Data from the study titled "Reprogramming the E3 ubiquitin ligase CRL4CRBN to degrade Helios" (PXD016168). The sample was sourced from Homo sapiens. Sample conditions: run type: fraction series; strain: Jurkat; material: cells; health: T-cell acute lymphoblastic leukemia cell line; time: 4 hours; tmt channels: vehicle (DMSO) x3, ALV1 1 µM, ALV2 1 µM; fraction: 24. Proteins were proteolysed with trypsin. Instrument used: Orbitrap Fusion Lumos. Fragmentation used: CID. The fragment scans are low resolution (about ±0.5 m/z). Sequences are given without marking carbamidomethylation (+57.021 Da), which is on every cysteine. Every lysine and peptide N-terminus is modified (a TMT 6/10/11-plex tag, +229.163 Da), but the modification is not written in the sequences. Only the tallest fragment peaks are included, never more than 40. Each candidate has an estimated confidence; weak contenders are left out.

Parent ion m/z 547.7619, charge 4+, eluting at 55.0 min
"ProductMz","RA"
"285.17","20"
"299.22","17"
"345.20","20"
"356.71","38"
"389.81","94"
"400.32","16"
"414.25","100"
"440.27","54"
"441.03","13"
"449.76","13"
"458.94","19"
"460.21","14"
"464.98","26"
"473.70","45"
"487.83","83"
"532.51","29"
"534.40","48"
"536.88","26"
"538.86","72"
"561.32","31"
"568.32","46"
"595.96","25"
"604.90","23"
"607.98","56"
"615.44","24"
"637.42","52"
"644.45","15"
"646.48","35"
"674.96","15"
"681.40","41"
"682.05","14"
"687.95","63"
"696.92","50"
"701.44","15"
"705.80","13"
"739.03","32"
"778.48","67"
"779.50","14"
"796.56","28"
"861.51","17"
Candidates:
- DDHDDFFSTTPLQHQR (99%)
Theoretical neutral mass: 2187.0184 Da; Precursor error: +0.0 ppm; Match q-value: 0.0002; Taxon: Homo sapiens; Observed mass: 2187.018 Da
Peak identities:
414.25 → b5^2
389.81 → y6^2
487.83 → b6^2
778.48 → y6
607.98 → y10^2
440.27 → y3
534.40 → y9^2
568.32 → y4
681.40 → y5
356.71 → b4^2 or y9^3
739.03 → y12^2
561.32 → b7^2
796.56 → y13^2
595.96 → b8-18^2
615.44 → y15^3
604.90 → b8^2
345.20 → b1
861.51 → y7-18
299.22 → b3^2
460.21 → b2
779.50 → y6+i
705.80 → b10^2